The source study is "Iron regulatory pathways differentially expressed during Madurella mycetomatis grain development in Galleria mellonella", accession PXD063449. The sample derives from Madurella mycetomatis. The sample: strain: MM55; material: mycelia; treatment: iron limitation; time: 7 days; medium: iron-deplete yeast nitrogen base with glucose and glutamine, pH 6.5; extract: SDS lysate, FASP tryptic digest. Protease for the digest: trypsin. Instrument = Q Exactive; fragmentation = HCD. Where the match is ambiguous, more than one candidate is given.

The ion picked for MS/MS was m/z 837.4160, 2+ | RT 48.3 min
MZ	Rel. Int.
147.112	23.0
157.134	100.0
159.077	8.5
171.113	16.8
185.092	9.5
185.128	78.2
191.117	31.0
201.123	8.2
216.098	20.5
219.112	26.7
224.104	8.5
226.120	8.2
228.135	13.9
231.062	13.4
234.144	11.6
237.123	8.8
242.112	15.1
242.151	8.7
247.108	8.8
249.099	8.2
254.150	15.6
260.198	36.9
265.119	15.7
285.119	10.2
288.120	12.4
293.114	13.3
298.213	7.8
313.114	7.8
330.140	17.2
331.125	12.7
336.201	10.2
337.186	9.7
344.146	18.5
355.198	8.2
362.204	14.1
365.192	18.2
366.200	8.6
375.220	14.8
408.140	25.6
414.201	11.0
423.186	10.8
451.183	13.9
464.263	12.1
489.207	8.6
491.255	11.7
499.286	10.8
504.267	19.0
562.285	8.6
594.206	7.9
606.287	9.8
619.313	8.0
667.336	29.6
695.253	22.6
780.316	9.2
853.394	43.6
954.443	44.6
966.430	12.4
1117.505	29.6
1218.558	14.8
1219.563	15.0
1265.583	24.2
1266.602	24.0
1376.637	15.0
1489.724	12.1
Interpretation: AILGTTYTGEYEDIK
Confidence: 99%
Modified residues: none; Calculated monoisotopic mass: 1672.8196 Da; Explained intensity: 55%; Bond coverage: 11 of 14; Protein match: Glutamate decarboxylase (MMYC01_207939, A0A175W3E5); Residues: 232-246; Cleavage: one end was not made by the enzyme; Stretches of unproven order: A1-I2, G4-T5, G9-E10
Peaks accounted for: y1 = 147.112, a2 = 157.134, int. GT = 159.077, int. LG = 171.113, b2 = 185.128, int. TY-CO = 237.123, int. TY-H2O = 247.108, y2 = 260.198, int. TY = 265.119, int. TGE = 288.120, int. EY = 293.114, b3 = 298.213, y3 = 375.220, int. YED = 408.140, int. GTTY = 423.186, int. YTGE = 451.183, y4 = 504.267, y5 = 667.336, y7 = 853.394, y8 = 954.443, y9 = 1117.505, y10 = 1218.558, y10 M+1 = 1219.563, y12 = 1376.637, y13 = 1489.724